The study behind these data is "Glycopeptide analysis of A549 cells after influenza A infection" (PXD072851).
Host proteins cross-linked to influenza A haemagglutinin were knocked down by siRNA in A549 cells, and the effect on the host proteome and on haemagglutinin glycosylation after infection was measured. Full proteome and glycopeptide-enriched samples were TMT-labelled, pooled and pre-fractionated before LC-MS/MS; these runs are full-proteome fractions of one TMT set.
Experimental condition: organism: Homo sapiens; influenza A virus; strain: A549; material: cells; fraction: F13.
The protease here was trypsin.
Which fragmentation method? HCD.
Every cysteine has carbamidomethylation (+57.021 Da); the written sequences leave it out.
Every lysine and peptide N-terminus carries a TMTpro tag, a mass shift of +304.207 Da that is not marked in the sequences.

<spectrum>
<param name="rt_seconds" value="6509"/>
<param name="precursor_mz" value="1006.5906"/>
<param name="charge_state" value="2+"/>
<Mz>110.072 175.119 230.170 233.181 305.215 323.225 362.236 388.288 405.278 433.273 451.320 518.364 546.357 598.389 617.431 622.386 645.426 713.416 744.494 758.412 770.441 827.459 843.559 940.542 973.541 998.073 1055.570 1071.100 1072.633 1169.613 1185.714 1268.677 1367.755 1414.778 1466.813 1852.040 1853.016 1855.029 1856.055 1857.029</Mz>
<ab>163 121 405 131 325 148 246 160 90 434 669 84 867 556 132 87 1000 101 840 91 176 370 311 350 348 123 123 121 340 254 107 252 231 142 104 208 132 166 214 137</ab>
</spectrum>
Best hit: GALVVVNDLGGDFK [0.99]
Precursor mass error: +3.3 ppm
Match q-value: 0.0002
From protein: Peroxisomal multifunctional enzyme type 2 (HSD17B4, P51659)
Protein positions: 33-46
Precursor neutral mass: 2011.167 Da
Order not fixed by the main ion series: none
Matched peaks:
* 451.320 = y1 +K
* 598.389 = y2 +F
* 713.416 = y3 +D
* 770.441 = y4 +G
* 827.459 = y5 +G
* 940.542 = y6 +L
* 1055.570 = y7 +D
* 1169.613 = y8 +N
* 1268.677 = y9 +V
* 1367.755 = y10 +V
* 1466.813 = y11 +V
* 362.236 = b1 +G
* 433.273 = b2 +A
* 546.357 = b3 +L
* 645.426 = b4 +V
* 744.494 = b5 +V
* 843.559 = b6 +V
* 1072.633 = b8 +ND
* 1185.714 = b9 +L
* 1414.778 = b12 +GGD
* 405.278 = a2
* 518.364 = a3
* 617.431 = a4
* 998.073 = prec-NH3++
* 305.215 = tag ion